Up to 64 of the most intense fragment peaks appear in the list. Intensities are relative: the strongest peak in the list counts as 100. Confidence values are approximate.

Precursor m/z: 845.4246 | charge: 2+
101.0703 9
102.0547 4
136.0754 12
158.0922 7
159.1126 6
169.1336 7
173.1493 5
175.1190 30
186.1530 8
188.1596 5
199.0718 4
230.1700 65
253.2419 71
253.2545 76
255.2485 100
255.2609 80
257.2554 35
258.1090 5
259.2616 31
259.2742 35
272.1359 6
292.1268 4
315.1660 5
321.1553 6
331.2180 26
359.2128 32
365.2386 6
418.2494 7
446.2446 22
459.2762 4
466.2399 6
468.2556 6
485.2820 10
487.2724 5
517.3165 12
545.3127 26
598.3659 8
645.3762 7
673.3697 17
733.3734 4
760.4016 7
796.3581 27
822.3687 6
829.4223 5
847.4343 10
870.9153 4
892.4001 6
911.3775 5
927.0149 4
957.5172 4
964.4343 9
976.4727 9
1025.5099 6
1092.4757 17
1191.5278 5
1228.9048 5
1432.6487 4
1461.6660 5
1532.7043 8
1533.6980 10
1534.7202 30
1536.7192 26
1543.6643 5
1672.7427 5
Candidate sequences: {"[TMT6plex]-EQSC[Carbamidomethyl]SAAELPVNR": "almost certain, 99%"}
Monoisotopic mass: 1688.8355 Da
Matched intensity: 23%
Cleavages seen: 6 of 12
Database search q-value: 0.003
From protein: protein-tyrosine-phosphatase (MGAL_10B051823, A0A8B6D552)
Precursor neutral mass: 1688.835 Da
Fragment assignments:
101.0703 9 Imm-Q
102.0547 4 Imm-E
136.0754 12 unknown
158.0922 7 y1-NH3
159.1126 6 unknown
169.1336 7 unknown
173.1493 5 unknown
175.1190 30 y1
186.1530 8 unknown
188.1596 5 unknown
199.0718 4 unknown
230.1700 65 intact tag
253.2419 71 unknown
253.2545 76 unknown
255.2485 100 unknown
255.2609 80 unknown
257.2554 35 unknown
258.1090 5 unknown
259.2616 31 unknown
259.2742 35 unknown
272.1359 6 y2-NH3
292.1268 4 unknown
315.1660 5 unknown
321.1553 6 unknown
331.2180 26 a1
359.2128 32 b1
365.2386 6 unknown
418.2494 7 unknown
446.2446 22 unknown
459.2762 4 a2
466.2399 6 unknown
468.2556 6 y4-NH3
485.2820 10 y4
487.2724 5 b2
517.3165 12 unknown
545.3127 26 unknown
598.3659 8 y5
645.3762 7 unknown
673.3697 17 unknown
733.3734 4 unknown
760.4016 7 unknown
796.3581 27 unknown
822.3687 6 unknown
829.4223 5 unknown
847.4343 10 unknown
870.9153 4 unknown
892.4001 6 b6
911.3775 5 unknown
927.0149 4 unknown
957.5172 4 unknown
964.4343 9 unknown
976.4727 9 unknown
1025.5099 6 unknown
1092.4757 17 b8
1191.5278 5 unknown
1228.9048 5 unknown
1432.6487 4 unknown
1461.6660 5 unknown
1532.7043 8 unknown
1533.6980 10 unknown
1534.7202 30 unknown
1536.7192 26 unknown
1543.6643 5 unknown
1672.7427 5 unknown

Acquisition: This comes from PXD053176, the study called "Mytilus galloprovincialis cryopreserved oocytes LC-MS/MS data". Derived from Mytilus galloprovincialis. Sample conditions: material: oocytes; multiplexed conditions: seawater control, DMSO 1.5 M, ethylene glycol 1.5 M, each cryoprotectant with flash freezing or monitored slow freezing; fraction: 1. Digest: trypsin. Note that the instrument was LTQ Orbitrap Elite.